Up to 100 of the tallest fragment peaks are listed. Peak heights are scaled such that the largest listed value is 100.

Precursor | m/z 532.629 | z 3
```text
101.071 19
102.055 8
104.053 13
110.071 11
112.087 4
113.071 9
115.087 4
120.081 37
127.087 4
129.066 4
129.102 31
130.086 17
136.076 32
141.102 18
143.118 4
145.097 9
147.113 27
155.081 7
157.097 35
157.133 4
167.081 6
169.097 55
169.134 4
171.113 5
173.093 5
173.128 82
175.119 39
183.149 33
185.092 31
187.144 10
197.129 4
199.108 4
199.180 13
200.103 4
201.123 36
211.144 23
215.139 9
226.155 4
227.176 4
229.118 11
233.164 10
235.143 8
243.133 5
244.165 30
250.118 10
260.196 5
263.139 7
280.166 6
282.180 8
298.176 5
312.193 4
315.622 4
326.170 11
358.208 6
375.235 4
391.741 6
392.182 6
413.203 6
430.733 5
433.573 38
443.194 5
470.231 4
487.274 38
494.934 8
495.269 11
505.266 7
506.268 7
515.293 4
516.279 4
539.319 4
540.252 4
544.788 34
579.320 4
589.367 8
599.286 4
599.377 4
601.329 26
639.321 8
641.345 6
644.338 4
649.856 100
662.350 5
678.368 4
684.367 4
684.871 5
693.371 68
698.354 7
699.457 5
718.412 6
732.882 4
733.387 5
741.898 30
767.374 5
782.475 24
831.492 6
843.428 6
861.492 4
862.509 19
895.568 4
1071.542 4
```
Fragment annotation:
  175.12 y1 +R
  280.17 y4 2+ +RVE
  430.73 y7 2+ +TAE
  487.27 y8 2+ +I
  544.79 y9 2+ +D
  601.33 y10 2+ +L
  649.86 y11 2+ +P
  433.57 y11 3+
  693.37 y12 2+ +S
  741.90 y13 2+ +P
  494.93 y13 3+
  211.14 b2 +LP
  298.18 b3 +S
  843.43 y7-NH3
  1071.54 y9-NH3
  641.35 y11-NH3 2+
  684.37 y12-H2O 2+
  733.39 y13-NH3 2+
  718.41 b7-H2O
  183.15 a2
  326.17 PLD internal
  413.20 SPLD internal
  102.06 imm. E
  112.09 imm. R-NH3
  495.27 y13 3+ M+1
  684.87 y12-H2O 2+ M+1
Candidate: LPSPLDITAERVER, confident, 99%
Chemical formula: C69H118N20O23
Theoretical neutral mass: 1594.8679 Da
Backbone bonds with an ion: 9 of 13
Measured neutral mass: 1594.865 Da

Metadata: Derived from Homo sapiens. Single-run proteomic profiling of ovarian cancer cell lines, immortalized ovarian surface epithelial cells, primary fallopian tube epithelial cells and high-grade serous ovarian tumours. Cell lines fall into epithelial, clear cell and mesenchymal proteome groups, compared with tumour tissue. The sample: material: cell line; strain: TYKNUCP. Proteins were subjected to digestion with trypsin. MS2 fragmentation method: HCD.